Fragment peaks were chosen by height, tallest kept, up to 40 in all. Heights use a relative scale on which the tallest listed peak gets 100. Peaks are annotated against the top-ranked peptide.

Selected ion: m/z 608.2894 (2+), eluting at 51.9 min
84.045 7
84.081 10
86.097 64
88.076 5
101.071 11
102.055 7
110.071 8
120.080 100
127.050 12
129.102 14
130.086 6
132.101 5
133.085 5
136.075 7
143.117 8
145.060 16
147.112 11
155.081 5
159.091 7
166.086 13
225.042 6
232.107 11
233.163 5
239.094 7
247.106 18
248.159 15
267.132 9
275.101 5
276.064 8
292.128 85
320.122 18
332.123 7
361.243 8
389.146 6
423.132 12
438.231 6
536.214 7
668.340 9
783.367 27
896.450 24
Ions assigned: Imm-F = 120.080, a2 = 292.128, Imm-L/I = 86.097, y6 = 783.367, y7 = 896.450, b2 = 320.122, a1 = 145.060, y2 = 248.159, y1-H2O = 129.102, internal-DC[+57.0215]F = 423.132, y1 = 147.112, Imm-K-NH3 = 84.081, y5 = 668.340, y3 = 361.243, internal-DC[+57.0215] = 276.064, internal-FIDC[+57.0215] = 536.214, internal-IDC[+57.0215] = 389.146, y1-NH3 = 130.086
Matches: {"[+57.0215]-DFIDC[+57.0215]FLTK": 0.65, "D[+57.0215]FIDC[+57.0215]FLTK": 0.05}
The peaks do not settle the modification site.
Measured neutral mass: 1214.564 Da

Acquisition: Proteolytic enzyme: trypsin. The peptide ions were fragmented by HCD.